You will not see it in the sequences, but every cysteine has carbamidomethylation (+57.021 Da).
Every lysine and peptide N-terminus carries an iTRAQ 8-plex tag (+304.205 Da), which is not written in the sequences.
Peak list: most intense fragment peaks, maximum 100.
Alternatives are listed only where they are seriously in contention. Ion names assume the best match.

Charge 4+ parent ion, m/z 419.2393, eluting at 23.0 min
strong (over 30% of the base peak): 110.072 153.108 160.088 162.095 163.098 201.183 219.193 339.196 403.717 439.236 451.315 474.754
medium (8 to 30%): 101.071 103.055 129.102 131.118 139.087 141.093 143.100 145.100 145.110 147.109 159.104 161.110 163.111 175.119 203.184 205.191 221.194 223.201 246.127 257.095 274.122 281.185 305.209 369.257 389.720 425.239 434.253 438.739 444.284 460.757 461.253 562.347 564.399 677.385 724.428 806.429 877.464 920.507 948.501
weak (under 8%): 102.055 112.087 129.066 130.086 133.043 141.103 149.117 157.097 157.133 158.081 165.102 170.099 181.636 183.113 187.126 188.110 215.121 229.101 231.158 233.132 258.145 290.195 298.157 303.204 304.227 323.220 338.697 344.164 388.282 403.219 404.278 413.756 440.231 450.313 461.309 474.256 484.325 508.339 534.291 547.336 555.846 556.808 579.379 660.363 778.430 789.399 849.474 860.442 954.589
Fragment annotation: 101.07 Imm-Q | 102.06 Imm-E | 112.09 Imm-R-NH3 | 231.16 b1^2+ | 305.21 cleaved tag | 339.20 b3^2+ | 403.72 b4^2+ | 439.24 b5^2+ | 451.32 y1 | 461.31 b1 | 474.75 b6^2+ | 562.35 y2-NH3 | 579.38 y2 | 660.36 b3-NH3 | 677.39 b3 | 778.43 a4 | 789.40 b4-NH3 | 806.43 b4 | 849.47 a5 | 860.44 b5-NH3 | 877.46 b5 | 920.51 a6 | 948.50 b6
Putative peptide: RTDEAAFQK
Confidence: 0.99
Runners-up: none
PTMs: only the fixed ones | Molecular formula: C59[13C]14H120N20[15N]2O22 | Monoisotopic mass: 1672.9358 Da | Share of listed intensity explained: 38% | Bond coverage: 7 of 8 | Protein: Protein S100-A4 (S100A4, P26447) | Protein positions: 49-57 | Taxon: Homo sapiens

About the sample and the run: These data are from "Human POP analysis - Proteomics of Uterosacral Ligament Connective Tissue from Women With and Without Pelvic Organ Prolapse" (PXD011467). Sample: Homo sapiens. The sample: material: uterosacral ligament connective tissue. Peptides were generated by digestion with trypsin. Instrument of acquisition: Q Exactive.